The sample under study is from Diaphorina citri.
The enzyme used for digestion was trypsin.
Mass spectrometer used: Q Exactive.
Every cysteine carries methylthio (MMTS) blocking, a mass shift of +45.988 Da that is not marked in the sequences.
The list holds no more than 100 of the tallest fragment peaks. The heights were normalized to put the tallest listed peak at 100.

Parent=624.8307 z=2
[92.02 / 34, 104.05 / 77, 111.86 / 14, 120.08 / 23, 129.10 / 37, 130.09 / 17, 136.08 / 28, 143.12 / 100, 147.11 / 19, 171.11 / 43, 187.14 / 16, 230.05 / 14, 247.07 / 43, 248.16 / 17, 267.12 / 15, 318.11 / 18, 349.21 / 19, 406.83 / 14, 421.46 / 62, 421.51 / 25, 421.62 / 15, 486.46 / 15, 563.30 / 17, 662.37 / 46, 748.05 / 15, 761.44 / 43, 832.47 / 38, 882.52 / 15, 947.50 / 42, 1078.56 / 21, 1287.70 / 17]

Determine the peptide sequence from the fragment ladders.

Taking the precursor at m/z 624.8307 with its charge of 2+, we get a neutral mass of 1247.647 Da.

y series, C-terminal end first, starting from the mass of water plus a proton (19.018):
y1 147.11: +128.09 = K
y2 248.16: +101.05 = T
y3 349.21: +101.05 = T
y5 563.30: +214.09 = a gap consistent with D + V
y6 662.37: +99.07 = V
y7 761.44: +99.07 = V
y8 832.47: +71.03 = A
y9 947.50: +115.03 = D
y10 1078.56: +131.06 = M
Remainder from the last y ion to MH+: 170.09 = a gap consistent with A + V, or G + L/I

That gives (170.09 Da)MDAVV(214.09 Da)TTK; these steps do not settle the rest.

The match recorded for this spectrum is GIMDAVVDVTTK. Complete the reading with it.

170.09 = GI (calculated 170.106)
214.09 = DV (calculated 214.095)
Its calculated mass is 1247.643 Da, and the precursor gives 1247.647.

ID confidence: 99%
Fragment ions:
imm M 104.05
y1-H2O 129.10
y1-NH3 130.09
a2 143.12
y1 147.11
b2 171.11
int. MD 247.07
y2 248.16
int. MDA 318.11
y3 349.21
y5 563.30
y6 662.37
y7 761.44
y8 832.47
y9 947.50
y10 1078.56